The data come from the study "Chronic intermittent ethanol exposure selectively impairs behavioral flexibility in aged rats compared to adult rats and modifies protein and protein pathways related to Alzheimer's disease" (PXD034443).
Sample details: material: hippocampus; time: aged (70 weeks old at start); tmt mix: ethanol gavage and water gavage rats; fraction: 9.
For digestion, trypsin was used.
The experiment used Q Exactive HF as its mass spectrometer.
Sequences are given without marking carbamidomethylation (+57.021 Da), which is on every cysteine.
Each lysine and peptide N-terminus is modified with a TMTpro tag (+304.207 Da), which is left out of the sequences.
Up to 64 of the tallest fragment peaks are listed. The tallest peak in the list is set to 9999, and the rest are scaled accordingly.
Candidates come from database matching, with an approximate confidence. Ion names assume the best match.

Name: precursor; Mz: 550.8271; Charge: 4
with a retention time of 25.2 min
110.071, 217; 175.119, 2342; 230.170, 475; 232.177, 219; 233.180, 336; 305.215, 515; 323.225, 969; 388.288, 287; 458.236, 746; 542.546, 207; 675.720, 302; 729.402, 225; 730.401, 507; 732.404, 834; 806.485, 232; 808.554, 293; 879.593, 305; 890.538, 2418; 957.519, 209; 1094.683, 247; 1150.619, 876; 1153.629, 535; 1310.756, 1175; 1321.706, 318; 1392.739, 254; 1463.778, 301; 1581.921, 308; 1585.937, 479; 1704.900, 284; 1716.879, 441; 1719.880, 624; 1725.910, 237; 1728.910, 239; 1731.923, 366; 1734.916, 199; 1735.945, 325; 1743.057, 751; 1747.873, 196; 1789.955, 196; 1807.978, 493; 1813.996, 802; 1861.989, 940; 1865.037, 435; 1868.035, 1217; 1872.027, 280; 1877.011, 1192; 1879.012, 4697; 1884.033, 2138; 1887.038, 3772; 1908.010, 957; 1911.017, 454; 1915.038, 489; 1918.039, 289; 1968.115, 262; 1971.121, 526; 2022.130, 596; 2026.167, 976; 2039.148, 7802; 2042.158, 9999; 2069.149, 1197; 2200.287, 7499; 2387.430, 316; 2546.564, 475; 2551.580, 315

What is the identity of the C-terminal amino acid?
Arginine, symbol R.

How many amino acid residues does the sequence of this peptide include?
12 residues.

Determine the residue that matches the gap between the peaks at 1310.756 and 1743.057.
The spacing of 432.301 matches lysine (K) with a TMTpro tag, whose residue mass is 432.302.

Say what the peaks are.
175.119 y1 | 458.236 y4 | 890.538 y5 | 1321.706 y9 | 1392.739 y10 | 1463.778 y11 | 808.554 b2 | 879.593 b3 | 1094.683 b5 | 1310.756 b7 | 1743.057 b8 | 2026.167 b11 | 2200.287 prec | 305.215 cleaved tag

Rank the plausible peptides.
KAASQTDKPADR [0.99]